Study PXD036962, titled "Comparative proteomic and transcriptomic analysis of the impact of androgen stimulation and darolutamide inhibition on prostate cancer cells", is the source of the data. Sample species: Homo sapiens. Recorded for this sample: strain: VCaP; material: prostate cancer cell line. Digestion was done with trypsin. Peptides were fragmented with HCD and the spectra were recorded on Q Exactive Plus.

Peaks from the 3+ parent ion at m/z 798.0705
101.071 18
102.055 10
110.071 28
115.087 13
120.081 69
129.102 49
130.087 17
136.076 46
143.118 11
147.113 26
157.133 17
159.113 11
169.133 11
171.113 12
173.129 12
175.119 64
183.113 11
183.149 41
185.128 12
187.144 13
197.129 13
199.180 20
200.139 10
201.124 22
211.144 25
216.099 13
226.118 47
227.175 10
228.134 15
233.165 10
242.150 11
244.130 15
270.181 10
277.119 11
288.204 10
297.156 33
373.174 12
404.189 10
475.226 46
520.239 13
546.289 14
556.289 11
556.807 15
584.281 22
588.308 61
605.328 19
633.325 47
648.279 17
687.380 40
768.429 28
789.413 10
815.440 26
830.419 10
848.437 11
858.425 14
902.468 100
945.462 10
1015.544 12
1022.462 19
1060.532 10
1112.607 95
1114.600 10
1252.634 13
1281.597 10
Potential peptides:
#1 DKEFIPQAFGM(+15.99)PLSQVIANDR [almost certain, 99%]
Mods: oxidation on M11
Elemental formula: C106H166N28O33S
Calculated mass: 2391.1893 Da
Precursor mass error: +0.2 ppm
Intensity explained: 65%
Source protein: Rho GTPase-activating protein 6 (ARHGAP6, O43182)
Measured neutral mass: 2391.190 Da
Residues the ladder does not order: D1-K2, P6-M11, N19-D20
Explained peaks: 175.119 = y1 | 404.189 = y3 | 475.226 = y4 | 588.308 = y5 | 687.380 = y6 | 815.440 = y7 | 902.468 = y8 | 1015.544 = y9 | 1112.607 = y10 | 556.807 = y10++ | 244.130 = b2 | 373.174 = b3 | 520.239 = b4 | 633.325 = b5 | 226.118 = b2-H2O | 605.328 = a5 | 157.133 = internal IA-CO | 173.129 = internal LS-CO | 183.113 = internal LS-H2O | 183.149 = internal IP-CO | 185.128 = internal IA | 200.139 = internal QV-CO | 201.124 = internal LS | 211.144 = internal IP | 216.099 = internal SQ | 228.134 = internal QV | 277.119 = internal EF | 297.156 = internal PQA | 648.279 = internal PQAFGM(+15.99) | 101.071 = immonium Q | 102.055 = immonium E | 120.081 = immonium F